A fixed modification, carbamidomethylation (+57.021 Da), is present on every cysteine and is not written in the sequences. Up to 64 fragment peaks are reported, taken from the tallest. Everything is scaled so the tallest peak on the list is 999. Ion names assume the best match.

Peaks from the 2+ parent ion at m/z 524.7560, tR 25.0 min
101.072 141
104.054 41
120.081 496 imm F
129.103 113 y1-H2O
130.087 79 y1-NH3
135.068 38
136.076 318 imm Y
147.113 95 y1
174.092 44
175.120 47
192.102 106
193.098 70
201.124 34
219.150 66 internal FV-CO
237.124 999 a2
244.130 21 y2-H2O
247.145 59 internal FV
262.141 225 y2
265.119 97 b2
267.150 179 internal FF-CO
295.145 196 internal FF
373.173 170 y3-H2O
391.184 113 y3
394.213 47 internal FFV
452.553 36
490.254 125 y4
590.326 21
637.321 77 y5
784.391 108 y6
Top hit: TYFFVEDK
ID confidence: 99%
Matched intensity: 86%
Cleavages seen: 6 of 7
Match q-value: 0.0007
Taxon: Homo sapiens

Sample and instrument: The analysed material came from Homo sapiens. The sample: material: articular cartilage; extract: superficial zone. Proteins were subjected to digestion with trypsin. MS instrument: Q Exactive.